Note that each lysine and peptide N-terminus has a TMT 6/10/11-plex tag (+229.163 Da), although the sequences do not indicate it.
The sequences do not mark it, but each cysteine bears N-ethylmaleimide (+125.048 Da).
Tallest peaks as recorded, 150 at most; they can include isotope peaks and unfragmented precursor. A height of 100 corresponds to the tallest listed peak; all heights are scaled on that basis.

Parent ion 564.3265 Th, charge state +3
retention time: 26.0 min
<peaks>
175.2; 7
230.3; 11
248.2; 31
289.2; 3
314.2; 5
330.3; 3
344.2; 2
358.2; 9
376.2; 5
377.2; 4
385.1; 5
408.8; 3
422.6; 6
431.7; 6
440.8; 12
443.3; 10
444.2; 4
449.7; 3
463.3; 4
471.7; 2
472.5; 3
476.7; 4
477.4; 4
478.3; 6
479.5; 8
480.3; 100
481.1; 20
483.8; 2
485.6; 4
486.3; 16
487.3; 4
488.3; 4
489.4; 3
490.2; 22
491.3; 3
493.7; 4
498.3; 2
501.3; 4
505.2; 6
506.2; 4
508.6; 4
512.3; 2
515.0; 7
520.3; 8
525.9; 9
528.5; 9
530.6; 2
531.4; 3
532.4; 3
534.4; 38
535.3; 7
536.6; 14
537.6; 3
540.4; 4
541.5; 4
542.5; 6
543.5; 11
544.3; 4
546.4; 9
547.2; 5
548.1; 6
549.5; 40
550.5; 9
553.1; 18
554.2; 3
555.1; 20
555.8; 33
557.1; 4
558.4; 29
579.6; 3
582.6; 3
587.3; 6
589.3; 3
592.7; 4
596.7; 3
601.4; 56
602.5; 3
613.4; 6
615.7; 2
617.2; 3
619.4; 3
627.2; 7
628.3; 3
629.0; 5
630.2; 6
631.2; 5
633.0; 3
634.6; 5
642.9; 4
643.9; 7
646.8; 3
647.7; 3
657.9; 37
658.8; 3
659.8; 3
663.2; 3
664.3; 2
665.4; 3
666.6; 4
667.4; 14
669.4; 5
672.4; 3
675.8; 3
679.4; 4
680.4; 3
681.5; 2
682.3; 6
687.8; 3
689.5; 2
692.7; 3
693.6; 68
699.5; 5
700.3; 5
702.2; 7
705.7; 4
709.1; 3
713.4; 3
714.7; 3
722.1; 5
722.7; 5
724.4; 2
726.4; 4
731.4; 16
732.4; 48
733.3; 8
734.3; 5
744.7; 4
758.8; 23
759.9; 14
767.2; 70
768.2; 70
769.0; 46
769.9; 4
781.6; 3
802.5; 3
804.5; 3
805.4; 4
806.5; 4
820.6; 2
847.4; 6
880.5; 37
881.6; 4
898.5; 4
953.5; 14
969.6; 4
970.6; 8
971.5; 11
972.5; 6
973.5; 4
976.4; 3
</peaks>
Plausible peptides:
1) QKEDLELAMR: secure, 99%
Formula: C67[13C]8H129N17[15N]2O22S; Mass error: +5.2 ppm; Matched intensity: 28%; Cleavages seen: 6 of 9; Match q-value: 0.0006; Taxon: Mus musculus; Residues whose order the peaks leave open: K2-D4, L5-E6
Assigned peaks: b4++ at 480.3; b8++ at 693.6; b6++ at 601.4; y6 at 732.4; b7++ at 657.9; precursor-H2O+++ at 558.4; b9++ at 758.8; y4 at 490.2; y9++ at 667.4; y6 iso1 at 733.3; y1 at 175.2; y4 iso1 at 491.3

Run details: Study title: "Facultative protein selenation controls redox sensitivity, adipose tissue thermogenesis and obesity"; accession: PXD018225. Organism(s): Mus musculus. enzyme=trypsin. Instrument: LTQ Orbitrap Velos, CID. Low-resolution MS/MS; allow 0.5 m/z on fragment masses.